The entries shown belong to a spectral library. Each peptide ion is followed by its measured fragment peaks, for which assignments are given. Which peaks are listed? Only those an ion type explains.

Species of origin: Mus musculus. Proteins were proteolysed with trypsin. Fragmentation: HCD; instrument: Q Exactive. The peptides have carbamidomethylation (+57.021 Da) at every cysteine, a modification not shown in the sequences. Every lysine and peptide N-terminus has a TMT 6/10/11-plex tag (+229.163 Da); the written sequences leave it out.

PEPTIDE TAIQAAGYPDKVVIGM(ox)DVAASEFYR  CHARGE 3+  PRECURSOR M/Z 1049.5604
productMz:120.081 | relInt:109 | ion:immonium F
productMz:136.076 | relInt:187 | ion:immonium Y
productMz:158.092 | relInt:112 | ion:y1-NH3+
productMz:175.119 | relInt:340 | ion:y1+
productMz:230.170 | relInt:1000 | ion:cleaved tag
productMz:331.218 | relInt:383 | ion:b1+
productMz:374.261 | relInt:195 | ion:a2+
productMz:384.246 | relInt:137 | ion:b2-H2O+
productMz:402.256 | relInt:672 | ion:b2+
productMz:485.251 | relInt:196 | ion:y3+
productMz:487.345 | relInt:199 | ion:a3+
productMz:515.339 | relInt:511 | ion:b3+
productMz:556.403 | relInt:117 | ion:internal KVV
productMz:643.396 | relInt:504 | ion:b4+
productMz:669.410 | relInt:110 | ion:internal PDKV
productMz:714.435 | relInt:377 | ion:b5+
productMz:785.471 | relInt:286 | ion:b6+
productMz:787.953 | relInt:302 | ion:b11++
productMz:837.485 | relInt:367 | ion:b12++
productMz:842.493 | relInt:382 | ion:b7+
productMz:843.397 | relInt:122 | ion:y7+
productMz:887.021 | relInt:323 | ion:b13++
productMz:942.466 | relInt:539 | ion:y8+
productMz:943.559 | relInt:106 | ion:b14++
productMz:944.063 | relInt:194 | ion:b14++ isotope
productMz:977.560 | relInt:148 | ion:a8+
productMz:1005.560 | relInt:309 | ion:b8+
productMz:1028.227 | relInt:286 | ion:p-CH4SO+++
productMz:1197.550 | relInt:273 | ion:y11-CH4SO+
productMz:1217.639 | relInt:201 | ion:b10+
productMz:1310.635 | relInt:174 | ion:y12-CH4SO+
productMz:1409.705 | relInt:141 | ion:y13-CH4SO+
productMz:1410.709 | relInt:151 | ion:y13-CH4SO+ isotope
Confidence: 0.99

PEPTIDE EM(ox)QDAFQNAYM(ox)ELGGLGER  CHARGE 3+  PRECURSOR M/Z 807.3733
productMz:101.071 | relInt:123 | ion:immonium Q
productMz:120.081 | relInt:1000 | ion:immonium F
productMz:136.076 | relInt:308 | ion:immonium Y
productMz:158.093 | relInt:100 | ion:y1-NH3+
productMz:175.119 | relInt:389 | ion:y1+
productMz:186.087 | relInt:86 | ion:internal NA
productMz:187.071 | relInt:72 | ion:internal DA
productMz:230.170 | relInt:597 | ion:cleaved tag
productMz:243.109 | relInt:80 | ion:internal QN
productMz:259.074 | relInt:88 | ion:internal M(ox)E-H2O
productMz:276.134 | relInt:132 | ion:internal FQ
productMz:277.085 | relInt:75 | ion:internal M(ox)E
productMz:359.214 | relInt:94 | ion:b1+
productMz:361.183 | relInt:174 | ion:y3+
productMz:506.248 | relInt:97 | ion:b2+
productMz:531.288 | relInt:92 | ion:y5+
productMz:588.310 | relInt:465 | ion:y6+
productMz:685.334 | relInt:286 | ion:b4-CH4SO+
productMz:701.394 | relInt:210 | ion:y7+
productMz:749.332 | relInt:247 | ion:b4+
productMz:756.372 | relInt:162 | ion:b5-CH4SO+
productMz:820.370 | relInt:436 | ion:b5+
productMz:830.437 | relInt:193 | ion:y8+
productMz:903.441 | relInt:106 | ion:b6-CH4SO+
productMz:913.472 | relInt:156 | ion:y9-CH4SO+
productMz:967.438 | relInt:113 | ion:b6+
productMz:1076.535 | relInt:84 | ion:y10-CH4SO+
Confidence: 0.99

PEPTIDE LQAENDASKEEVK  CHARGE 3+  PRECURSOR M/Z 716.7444
productMz:230.170 | relInt:1000 | ion:cleaved tag
productMz:315.259 | relInt:177 | ion:a1+
productMz:343.254 | relInt:290 | ion:b1+
productMz:376.276 | relInt:273 | ion:y1+
productMz:443.319 | relInt:51 | ion:a2+
productMz:471.313 | relInt:212 | ion:b2+
productMz:475.345 | relInt:190 | ion:y2+
productMz:514.356 | relInt:39 | ion:a3+
productMz:542.350 | relInt:75 | ion:b3+
productMz:589.366 | relInt:64 | ion:y6++
productMz:604.388 | relInt:100 | ion:y3+
productMz:624.882 | relInt:370 | ion:y7++
productMz:671.393 | relInt:95 | ion:b4+
productMz:682.396 | relInt:40 | ion:y8++
productMz:708.401 | relInt:42 | ion:b9++
productMz:710.738 | relInt:39 | ion:p-H2O+++
productMz:711.070 | relInt:82 | ion:p-NH3+++
productMz:733.430 | relInt:75 | ion:y4+
productMz:739.418 | relInt:47 | ion:y9++
productMz:772.921 | relInt:51 | ion:b10++
productMz:837.440 | relInt:93 | ion:b11++
productMz:839.456 | relInt:38 | ion:y11++
productMz:839.955 | relInt:54 | ion:y11++ isotope
productMz:886.975 | relInt:60 | ion:b12++
productMz:894.974 | relInt:74 | ion:y12-NH3++
productMz:900.463 | relInt:281 | ion:b6+
productMz:903.485 | relInt:46 | ion:y12++
productMz:971.503 | relInt:38 | ion:b7+
Confidence: 0.99

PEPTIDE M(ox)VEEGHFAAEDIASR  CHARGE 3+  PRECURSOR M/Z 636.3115
productMz:110.072 | relInt:1000 | ion:immonium H
productMz:120.081 | relInt:137 | ion:immonium F
productMz:158.093 | relInt:54 | ion:y1-NH3+
productMz:175.119 | relInt:131 | ion:y1+
productMz:230.170 | relInt:283 | ion:cleaved tag
productMz:316.114 | relInt:55 | ion:internal EEG
productMz:412.276 | relInt:55 | ion:b2-CH4SO+
productMz:446.273 | relInt:292 | ion:y4+
productMz:464.724 | relInt:92 | ion:b6++
productMz:541.319 | relInt:124 | ion:b3-CH4SO+
productMz:561.299 | relInt:88 | ion:y5+
productMz:670.361 | relInt:171 | ion:b4-CH4SO+
productMz:690.341 | relInt:57 | ion:y6+
productMz:727.383 | relInt:339 | ion:b5-CH4SO+
productMz:734.360 | relInt:58 | ion:b4+
productMz:761.379 | relInt:137 | ion:y7+
productMz:791.380 | relInt:129 | ion:b5+
productMz:832.416 | relInt:228 | ion:y8+
productMz:979.484 | relInt:145 | ion:y9+
Confidence: 0.99